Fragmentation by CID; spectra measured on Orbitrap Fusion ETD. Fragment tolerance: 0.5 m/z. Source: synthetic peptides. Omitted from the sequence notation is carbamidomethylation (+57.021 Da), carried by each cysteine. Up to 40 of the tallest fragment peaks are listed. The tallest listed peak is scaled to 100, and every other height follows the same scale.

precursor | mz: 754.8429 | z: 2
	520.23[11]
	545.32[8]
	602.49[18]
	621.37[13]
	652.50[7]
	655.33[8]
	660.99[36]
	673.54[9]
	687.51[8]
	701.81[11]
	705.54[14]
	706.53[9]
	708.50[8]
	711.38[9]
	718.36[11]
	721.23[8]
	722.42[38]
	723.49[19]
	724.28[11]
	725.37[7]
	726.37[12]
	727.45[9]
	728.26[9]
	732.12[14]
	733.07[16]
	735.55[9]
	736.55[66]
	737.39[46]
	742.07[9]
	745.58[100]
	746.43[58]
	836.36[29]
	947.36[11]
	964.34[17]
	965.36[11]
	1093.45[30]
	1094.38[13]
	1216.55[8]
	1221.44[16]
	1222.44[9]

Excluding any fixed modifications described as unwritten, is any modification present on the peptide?
Modifications to report: none.

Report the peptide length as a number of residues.
The peptide is 13 residues long.

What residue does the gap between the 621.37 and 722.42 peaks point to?
Observed 101.05, residue mass 101.05, matched to threonine (T).

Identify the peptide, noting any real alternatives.
TSVQEQNTTDEEK
Confidence in the match: 99%

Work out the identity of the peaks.
520.23 (y4) | 545.32 (b5) | 621.37 (y5) | 655.33 (b6-H2O) | 660.99 (y11++) | 722.42 (y6) | 723.49 (y6 M+1) | 745.58 (precursor-H2O++) | 836.36 (y7) | 947.36 (y8-NH3) | 964.34 (y8) | 965.36 (y8 M+1) | 1093.45 (y9) | 1094.38 (y9 M+1) | 1216.55 (b11-NH3) | 1221.44 (y10) | 1222.44 (y10 M+1)

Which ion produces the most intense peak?
You are looking at precursor-H2O++ at m/z 745.58, which corresponds to the whole peptide after loss of water.